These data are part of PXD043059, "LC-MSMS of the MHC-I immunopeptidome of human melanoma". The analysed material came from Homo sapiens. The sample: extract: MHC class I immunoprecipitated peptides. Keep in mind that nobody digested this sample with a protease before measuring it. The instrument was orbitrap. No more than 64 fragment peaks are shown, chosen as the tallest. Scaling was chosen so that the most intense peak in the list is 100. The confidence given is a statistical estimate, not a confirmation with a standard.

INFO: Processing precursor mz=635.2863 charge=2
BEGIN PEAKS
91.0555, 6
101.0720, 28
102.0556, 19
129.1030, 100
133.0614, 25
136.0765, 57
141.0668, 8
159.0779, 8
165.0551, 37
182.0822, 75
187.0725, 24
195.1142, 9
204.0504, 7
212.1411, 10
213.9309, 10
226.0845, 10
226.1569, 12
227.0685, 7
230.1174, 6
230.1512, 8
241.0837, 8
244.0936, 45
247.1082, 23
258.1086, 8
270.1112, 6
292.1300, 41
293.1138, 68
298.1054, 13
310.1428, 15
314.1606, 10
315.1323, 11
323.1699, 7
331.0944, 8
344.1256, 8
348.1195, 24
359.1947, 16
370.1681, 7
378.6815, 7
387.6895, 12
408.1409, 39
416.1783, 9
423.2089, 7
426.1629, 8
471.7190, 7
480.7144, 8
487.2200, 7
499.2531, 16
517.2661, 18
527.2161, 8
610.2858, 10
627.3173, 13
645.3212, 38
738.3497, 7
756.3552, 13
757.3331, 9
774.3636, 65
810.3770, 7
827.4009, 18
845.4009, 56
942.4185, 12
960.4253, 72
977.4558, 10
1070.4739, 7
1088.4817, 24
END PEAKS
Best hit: KTEGTQEADQY 0.99
Modifications: none
Formula: C52H80N14O23
Theoretical neutral mass: 1268.5521 Da
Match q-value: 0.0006
Measured neutral mass: 1268.558 Da
Order taken from the database: K1-T2, G4-T5
Fragment ions: 101.0720 = imm. Q | 102.0556 = imm. E | 136.0765 = imm. Y | 141.0668 = internal-GT-H2O | 159.0779 = internal-GT | 182.0822 = y1 | 187.0725 = internal-EG | 212.1411 = b2-H2O | 230.1512 = b2 | 244.0936 = internal-DQ | 258.1086 = internal-QE | 292.1300 = y2-H2O | 293.1138 = y2-NH3 | 310.1428 = y2 | 314.1606 = b6-H2O++ | 315.1323 = internal-ADQ | 323.1699 = b6++ | 359.1947 = b3 | 378.6815 = b7-H2O++ | 387.6895 = b7++ | 408.1409 = y3-NH3 | 416.1783 = internal-EGTQ | 423.2089 = b8++ | 471.7190 = b9-H2O++ | 480.7144 = b9++ | 499.2531 = b5-H2O | 517.2661 = b5 | 627.3173 = b6-H2O | 645.3212 = b6 | 756.3552 = b7-H2O | 757.3331 = b7-NH3 | 774.3636 = b7 | 827.4009 = b8-H2O | 845.4009 = b8 | 942.4185 = b9-H2O | 960.4253 = b9 | 1070.4739 = b10-H2O | 1088.4817 = b10